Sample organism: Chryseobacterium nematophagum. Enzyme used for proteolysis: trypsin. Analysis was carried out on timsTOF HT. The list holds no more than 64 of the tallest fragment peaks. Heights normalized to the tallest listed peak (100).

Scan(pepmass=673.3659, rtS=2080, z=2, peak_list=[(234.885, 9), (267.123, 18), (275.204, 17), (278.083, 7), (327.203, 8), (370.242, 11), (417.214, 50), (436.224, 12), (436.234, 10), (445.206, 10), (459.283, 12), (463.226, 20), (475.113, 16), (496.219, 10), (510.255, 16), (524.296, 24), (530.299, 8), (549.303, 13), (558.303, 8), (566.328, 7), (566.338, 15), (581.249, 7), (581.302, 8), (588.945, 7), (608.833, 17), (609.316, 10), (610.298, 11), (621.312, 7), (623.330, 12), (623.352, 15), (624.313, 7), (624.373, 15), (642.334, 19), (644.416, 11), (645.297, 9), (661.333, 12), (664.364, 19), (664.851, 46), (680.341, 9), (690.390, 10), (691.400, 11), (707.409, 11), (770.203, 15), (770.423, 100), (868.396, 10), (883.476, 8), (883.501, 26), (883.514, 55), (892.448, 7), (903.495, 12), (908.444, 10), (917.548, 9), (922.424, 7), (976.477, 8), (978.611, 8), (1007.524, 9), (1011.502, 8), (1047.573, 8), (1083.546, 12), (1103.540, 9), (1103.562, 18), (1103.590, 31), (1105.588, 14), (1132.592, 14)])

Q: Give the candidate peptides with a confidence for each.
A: {"EIGYLFGQYKK": 0.99}

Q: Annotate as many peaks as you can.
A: y2 = 275.20 | y4 = 566.33 | y5 = 623.35 | y6 = 770.42 | y7 = 883.50 | y9 = 1103.59 | y10++ = 608.83 | b4 = 463.23 | b8 = 908.44 | y4-NH3 = 549.30 | b4-H2O = 445.21 | b5-H2O = 558.30 | p-H2O++ = 664.36 | p-NH3++ = 664.85 | internal-FGQY = 496.22

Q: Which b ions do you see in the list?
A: b4 and b8.